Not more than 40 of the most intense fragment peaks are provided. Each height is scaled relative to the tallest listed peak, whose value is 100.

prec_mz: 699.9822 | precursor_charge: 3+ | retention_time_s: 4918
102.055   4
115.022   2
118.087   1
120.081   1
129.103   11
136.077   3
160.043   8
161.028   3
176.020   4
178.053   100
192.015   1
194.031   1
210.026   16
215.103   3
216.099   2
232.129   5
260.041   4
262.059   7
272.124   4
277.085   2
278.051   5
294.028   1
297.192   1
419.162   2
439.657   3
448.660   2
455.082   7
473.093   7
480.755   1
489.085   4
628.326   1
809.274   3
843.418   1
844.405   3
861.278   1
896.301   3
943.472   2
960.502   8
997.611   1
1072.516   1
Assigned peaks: [(102.055, "imm E"), (118.087, "y1"), (215.103, "y2-17"), (232.129, "y2"), (272.124, "b3"), (419.162, "b4"), (480.755, "y9^2"), (809.274, "b7"), (943.472, "y9-17"), (960.502, "y9"), (1072.516, "y10-17")]
Possible sequences:
- DGVM[Oxidation]EM[Oxidation]NSIEPAKETTTNV - strong
Calculated mass: 2096.9242 Da; Precursor error: +0.3 ppm; Intensity explained: 14%; Bond coverage: 6 of 18; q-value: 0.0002; Protein match: Solute carrier family 2, facilitated glucose transporter member 3 (SLC2A3, P11169); Position in protein: 478-496; Organism: Homo sapiens; Order taken from the database: D1-V3, E5-N7, S8-E10, P11-T17

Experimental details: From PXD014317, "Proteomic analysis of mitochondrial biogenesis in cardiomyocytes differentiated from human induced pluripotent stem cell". The study's record names Homo sapiens and Mus musculus. Sample conditions: material: iPSC-derived cardiomyocytes; time: day 12 of differentiation; extract: mitochondria-enriched protein extract. The proteins underwent trypsin digestion. Data acquired on Q Exactive.